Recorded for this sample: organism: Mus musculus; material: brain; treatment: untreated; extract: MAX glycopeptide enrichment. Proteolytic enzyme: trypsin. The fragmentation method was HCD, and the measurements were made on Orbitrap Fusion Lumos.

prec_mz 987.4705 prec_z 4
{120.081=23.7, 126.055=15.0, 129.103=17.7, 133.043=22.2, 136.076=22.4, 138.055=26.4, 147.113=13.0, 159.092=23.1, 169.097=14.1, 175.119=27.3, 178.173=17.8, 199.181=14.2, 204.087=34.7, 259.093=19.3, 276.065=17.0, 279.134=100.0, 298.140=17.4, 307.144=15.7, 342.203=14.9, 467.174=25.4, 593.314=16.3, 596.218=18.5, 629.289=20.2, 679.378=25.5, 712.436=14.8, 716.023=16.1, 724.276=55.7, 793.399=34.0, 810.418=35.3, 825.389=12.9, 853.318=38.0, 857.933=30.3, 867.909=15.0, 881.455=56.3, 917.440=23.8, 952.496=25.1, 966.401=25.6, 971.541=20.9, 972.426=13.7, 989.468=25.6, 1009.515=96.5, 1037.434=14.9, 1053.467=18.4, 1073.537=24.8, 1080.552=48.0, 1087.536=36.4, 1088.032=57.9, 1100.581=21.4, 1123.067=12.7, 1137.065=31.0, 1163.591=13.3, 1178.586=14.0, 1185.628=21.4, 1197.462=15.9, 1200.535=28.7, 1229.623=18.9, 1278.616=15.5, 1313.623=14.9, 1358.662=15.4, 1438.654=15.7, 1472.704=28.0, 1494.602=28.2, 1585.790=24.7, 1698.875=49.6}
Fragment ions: immonium F 120.081 | immonium C(cam) 133.043 | immonium Y 136.076 | y1 175.119 | b5 629.289 | y5 679.378 | y6-NH3 793.399 | y6 810.418 | b15 2+ 867.909 | y7 881.455 | b16 2+ 917.440 | y8 952.496 | b18 2+ 989.468 | y9 1009.515 | y10 1080.552 | b20 2+ 1087.536 | b20 2+ M+1 1088.032 | b21 2+ 1137.065 | y11-CH4SO 1163.591 | b22-H2O 2+ 1178.586 | y12-CH4SO 1278.616 | y13-CH4SO 1438.654
Proposed peptide: IRDEDKESTFGYVHGVSGPVVTAC(+57.02)DM(+15.99)AGAAMYELVR (probable)
Modified residues: carbamidomethylation on C24 and oxidation on M26
Calculated monoisotopic mass: 3945.8336 Da
Mass error: +4.9 ppm
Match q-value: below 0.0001
Further peaks fit a co-eluting peptide: LLDPPEC(+57.02)GNGFIETGEEC(+57.02)DC(+57.02)GTPAEC(+57.02)ALEGAEC(+57.02)C(+57.02)K (4+, m/z 987.16): y1 147.113 | y2 307.144 | b3 342.203 | y3 467.174 | y4 596.218 | y6 724.276 | y7 853.318 | y8 966.401 | y9 1037.434 | b10 1053.467 | b11 1200.535 | b12 1313.623 | y13 1494.602